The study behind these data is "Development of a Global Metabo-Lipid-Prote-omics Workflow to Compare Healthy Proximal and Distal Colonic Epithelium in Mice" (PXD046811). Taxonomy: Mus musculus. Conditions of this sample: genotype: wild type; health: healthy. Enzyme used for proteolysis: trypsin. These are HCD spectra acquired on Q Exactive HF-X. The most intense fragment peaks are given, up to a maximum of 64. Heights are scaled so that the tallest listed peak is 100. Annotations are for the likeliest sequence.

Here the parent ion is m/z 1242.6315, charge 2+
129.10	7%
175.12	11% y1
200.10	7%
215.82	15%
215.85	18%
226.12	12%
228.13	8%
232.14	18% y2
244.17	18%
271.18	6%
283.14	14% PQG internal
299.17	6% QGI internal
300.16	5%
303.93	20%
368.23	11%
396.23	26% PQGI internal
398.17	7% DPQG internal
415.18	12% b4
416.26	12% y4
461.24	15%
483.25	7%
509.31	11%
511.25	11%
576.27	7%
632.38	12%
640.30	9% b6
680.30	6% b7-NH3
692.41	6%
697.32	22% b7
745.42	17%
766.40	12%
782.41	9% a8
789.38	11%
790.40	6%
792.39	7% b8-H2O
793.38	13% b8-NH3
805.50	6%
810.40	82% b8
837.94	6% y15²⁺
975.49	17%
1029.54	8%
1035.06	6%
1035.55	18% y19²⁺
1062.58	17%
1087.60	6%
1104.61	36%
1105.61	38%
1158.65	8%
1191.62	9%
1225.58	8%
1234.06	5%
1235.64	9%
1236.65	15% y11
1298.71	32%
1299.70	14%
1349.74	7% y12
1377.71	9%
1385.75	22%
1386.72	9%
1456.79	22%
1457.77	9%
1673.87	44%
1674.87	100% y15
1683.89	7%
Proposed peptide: IGEDPQGIPNNLM(ox)PYVSQVAIGR
Probability correct: 65%
Alternatives: IGEDPQGIPNNLMP(ox)YVSQVAIGR, 25%
From protein: UDP-glucose 4-epimerase (Gale, Q8R059)
Location: 196-218
Neutral mass: 2483.248 Da
Looks chimeric with: LNVTSTWNLASPLLSVNVDGTQR (2+, m/z 1243.15): b2 228.13, y5 576.27, y7 789.38, y9 975.49, b9 1029.54, y12 1298.71, y13 1385.75